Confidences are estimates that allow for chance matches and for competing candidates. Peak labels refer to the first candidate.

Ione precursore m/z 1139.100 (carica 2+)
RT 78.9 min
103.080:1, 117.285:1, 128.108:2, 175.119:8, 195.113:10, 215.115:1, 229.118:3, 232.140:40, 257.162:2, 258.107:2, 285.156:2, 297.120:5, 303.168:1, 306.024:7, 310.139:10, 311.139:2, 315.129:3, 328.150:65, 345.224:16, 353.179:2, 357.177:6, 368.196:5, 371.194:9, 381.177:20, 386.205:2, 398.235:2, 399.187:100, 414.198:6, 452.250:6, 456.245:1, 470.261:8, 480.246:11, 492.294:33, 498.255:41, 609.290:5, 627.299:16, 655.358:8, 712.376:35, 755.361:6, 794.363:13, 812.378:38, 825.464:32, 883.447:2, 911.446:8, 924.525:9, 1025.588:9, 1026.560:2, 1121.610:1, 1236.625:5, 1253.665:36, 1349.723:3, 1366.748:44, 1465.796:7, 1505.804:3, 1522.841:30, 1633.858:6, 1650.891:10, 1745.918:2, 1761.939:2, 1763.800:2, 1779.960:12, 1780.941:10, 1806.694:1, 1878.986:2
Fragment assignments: a(1) = 128.108, y(1) = 175.119, b(2)-H2O = 195.113, y(2)-NH3 = 215.115, internal VE = 229.118, y(2) = 232.140, internal EQ = 258.107, internal QGV = 285.156, internal EQG-H2O = 297.120, b(3)-H2O = 310.139, internal YF = 311.139, internal EQG = 315.129, b(3) = 328.150, y(3) = 345.224, internal VEQ = 357.177, a(4) = 371.194, b(4)-H2O = 381.177, b(4) = 399.187, internal VEQG = 414.198, a(5) = 470.261, b(5)-H2O = 480.246, y(4) = 492.294, b(5) = 498.255, b(6)-H2O = 609.290, b(6) = 627.299, y(5) = 655.358, y(6) = 712.376, b(7) = 755.361, b(8)-H2O = 794.363, b(8) = 812.378, y(7) = 825.464, a(9) = 883.447, b(9) = 911.446, y(8) = 924.525, y(9) = 1025.588, y(10)-H2O = 1121.610, y(11)-NH3 = 1236.625, y(11) = 1253.665, y(12)-NH3 = 1349.723, y(12) = 1366.748, y(14)-NH3 = 1505.804, y(14) = 1522.841, y(15)-NH3 = 1633.858, y(15) = 1650.891, y(16)-H2O = 1761.939, y(16) = 1779.960, y(17) = 1878.986
Best match: [Acetyl]-LGDAVEQGVINNTVLGYFIGR [0.85]; alternatively another sequence or form [0.15]
Modified residues: acetylation on the N-terminus | Calculated mass: 2276.1801 Da | Intensity explained: 93% | Backbone bonds with an ion: 17 of 20 | Source protein: Glycine--tRNA ligase (GARS1, P41250) | Residues: 392-412 | Organism: Homo sapiens | Precursor neutral mass: 2276.185 Da | Residues whose order the peaks leave open: L1-D3

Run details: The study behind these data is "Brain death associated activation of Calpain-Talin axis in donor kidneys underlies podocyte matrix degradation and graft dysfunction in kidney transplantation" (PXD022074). Species sampled: Homo sapiens. Sample conditions: run type: fraction series; material: kidney cortex biopsy, pooled; fraction: gel slice 10. Cleaved with trypsin. MS/MS acquired on Q Exactive HF.